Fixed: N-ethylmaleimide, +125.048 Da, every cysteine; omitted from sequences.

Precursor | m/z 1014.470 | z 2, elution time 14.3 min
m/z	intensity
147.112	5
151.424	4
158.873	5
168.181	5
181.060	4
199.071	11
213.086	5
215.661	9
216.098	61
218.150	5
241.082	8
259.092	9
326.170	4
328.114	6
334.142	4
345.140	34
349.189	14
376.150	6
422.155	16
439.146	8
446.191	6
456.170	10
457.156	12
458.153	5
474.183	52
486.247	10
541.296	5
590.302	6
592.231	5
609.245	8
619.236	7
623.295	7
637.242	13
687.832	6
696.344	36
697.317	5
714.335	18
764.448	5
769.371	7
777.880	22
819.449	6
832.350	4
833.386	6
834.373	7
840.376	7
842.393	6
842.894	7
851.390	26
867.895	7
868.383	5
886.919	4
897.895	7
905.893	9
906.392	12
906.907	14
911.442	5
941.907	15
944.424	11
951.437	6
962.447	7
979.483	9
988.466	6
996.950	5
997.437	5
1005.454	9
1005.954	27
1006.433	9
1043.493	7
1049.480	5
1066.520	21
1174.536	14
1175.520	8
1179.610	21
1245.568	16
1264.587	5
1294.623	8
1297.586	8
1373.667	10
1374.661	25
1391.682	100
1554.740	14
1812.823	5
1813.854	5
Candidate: SQEEYPDLSKHNNHMAK
Confidence: very high
Formula: C85H130N26O30S | Calculated monoisotopic mass: 2026.9167 Da | Matched intensity: 78% | Source protein: Creatine kinase M-type (Ckm, A6J8N1) | Position in protein: 16-32 | Neutral mass: 2026.925 Da | Residues whose order the peaks leave open: S1-Q2
Assigned peaks: 147.112 y(1); 218.150 y(2); 349.189 y(3); 486.247 y(4); 714.335 y(6); 851.390 y(7); 979.483 y(8); 1066.520 y(9); 1179.610 y(10); 590.302 y(10)++; 1294.623 y(11); 1391.682 y(12); 696.344 y(12)++; 1554.740 y(13); 777.880 y(13)++; 842.393 y(14)++; 1812.823 y(15); 906.907 y(15)++; 216.098 b(2); 345.140 b(3); 474.183 b(4); 637.242 b(5); 840.376 b(14)++; 905.893 b(15)++; 697.317 y(6)-NH3; 834.373 y(7)-NH3; 962.447 y(8)-NH3; 1049.480 y(9)-NH3; 1373.667 y(12)-H2O; 1374.661 y(12)-NH3; 687.832 y(12)-NH3++; 769.371 y(13)-NH3++; 833.386 y(14)-H2O++; 199.071 b(2)-NH3; 328.114 b(3)-NH3; 456.170 b(4)-H2O; 457.156 b(4)-NH3; 619.236 b(5)-H2O; 1297.586 b(11)-NH3; 609.245 a(5); 1005.454 parent-H2O++; 1005.954 parent-NH3++; 213.086 internal PD; 241.082 internal EE-H2O; 259.092 internal EE; 326.170 internal PDL; 376.150 internal YPD; 422.155 internal EEY; 541.296 internal PDLSK; 842.894 y(14)++ isotope; 906.392 b(15)++ isotope

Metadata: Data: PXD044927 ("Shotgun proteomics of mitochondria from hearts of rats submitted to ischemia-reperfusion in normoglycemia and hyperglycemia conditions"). The sample was sourced from Rattus norvegicus. Experimental condition: material: cardiac mitochondria; treatment: ex vivo ischemia-reperfusion; medium: hyperglycemic Krebs-Henseleit buffer. Digestion enzyme: trypsin. MS instrument: Q Exactive HF.